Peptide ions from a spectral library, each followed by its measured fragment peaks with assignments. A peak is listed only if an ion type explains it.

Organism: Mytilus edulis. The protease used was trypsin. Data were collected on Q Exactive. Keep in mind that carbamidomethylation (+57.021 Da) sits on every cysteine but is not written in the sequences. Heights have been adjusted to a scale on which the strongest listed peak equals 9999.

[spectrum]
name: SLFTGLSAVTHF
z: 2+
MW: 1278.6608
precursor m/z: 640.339
# mz  Abund  ion
110.071  3049  immonium H
120.080  9999  immonium F
159.076  384  internal-TG
173.128  6303  a2
201.123  3340  b2
221.128  1157  internal-FT-CO
239.113  778  internal-TH
249.122  1146  internal-FT
285.131  378  y2-H2O
303.143  2186  y2
348.192  332  b3
359.192  211  internal-TGLS
404.192  2064  y3
503.259  360  y4
574.297  488  y5
661.329  1380  y6
774.406  399  y7
831.435  2344  y8
932.475  1780  y9
1079.543  929  y10
P(correct): 99%

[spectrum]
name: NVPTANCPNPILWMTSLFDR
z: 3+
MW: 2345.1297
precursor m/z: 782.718
# mz  Abund  ion
175.119  3410  y1
183.149  2425  internal-PI-CO
186.124  6122  a2
201.123  448  internal-SL
211.145  906  internal-PI
212.102  1987  internal-PN
214.119  2137  b2
300.170  1041  internal-LW
372.135  588  internal-NCP
384.187  2042  internal-PTAN
437.213  1324  y3
544.216  2971  internal-PTANC
550.299  1163  y4
637.330  3264  y5
641.331  682  y10^2
738.387  6586  y6
869.417  5966  y7
968.427  2275  b9
1037.490  483  y8-H2O
1055.496  8676  y8
1168.585  9999  y9
1281.662  457  y10
1378.719  3020  y11
1379.727  3205  y11 iso1
1589.833  2344  y13
P(correct): 99%